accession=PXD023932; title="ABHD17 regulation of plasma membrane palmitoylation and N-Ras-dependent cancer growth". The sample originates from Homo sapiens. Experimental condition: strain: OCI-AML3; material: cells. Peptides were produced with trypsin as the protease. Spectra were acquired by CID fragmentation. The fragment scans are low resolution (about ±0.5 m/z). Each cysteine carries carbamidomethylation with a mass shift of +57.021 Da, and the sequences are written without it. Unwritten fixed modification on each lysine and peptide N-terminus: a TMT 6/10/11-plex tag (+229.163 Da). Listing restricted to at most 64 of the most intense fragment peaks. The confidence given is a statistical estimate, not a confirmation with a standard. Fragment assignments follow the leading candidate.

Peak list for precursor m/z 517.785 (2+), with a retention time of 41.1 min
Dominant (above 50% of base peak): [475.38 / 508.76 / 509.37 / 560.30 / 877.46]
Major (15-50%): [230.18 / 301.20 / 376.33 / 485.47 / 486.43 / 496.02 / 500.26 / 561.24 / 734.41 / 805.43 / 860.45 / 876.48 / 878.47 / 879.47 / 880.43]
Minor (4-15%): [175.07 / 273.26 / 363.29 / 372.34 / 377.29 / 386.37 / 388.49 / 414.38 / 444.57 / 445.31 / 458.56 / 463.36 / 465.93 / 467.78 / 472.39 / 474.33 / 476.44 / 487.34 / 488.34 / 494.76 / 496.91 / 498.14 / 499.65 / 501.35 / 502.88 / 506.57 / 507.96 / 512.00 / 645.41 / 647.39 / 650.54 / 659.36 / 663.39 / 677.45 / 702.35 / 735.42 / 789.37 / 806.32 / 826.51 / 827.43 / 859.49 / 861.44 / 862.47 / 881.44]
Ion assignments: y1 = 175.07 | a1 = 273.26 | b1 = 301.20 | b3 = 485.47 | prec-H2O²⁺ = 508.76 | y6 = 663.39 | b5 = 702.35 | y7 = 734.41 | y7 M+1 = 735.42 | b6 = 789.37 | b7 = 860.45 | b7 M+1 = 861.44
Call: AALCGSAR (prob. 0.99)
Formula: C39[13C]4H76N13[15N]O13S
Intensity explained: 17%
Bond coverage: 6 of 7
From protein: Solute carrier family 15 member 4 (SLC15A4, Q8N697)
Location: 130-137
Organism: Homo sapiens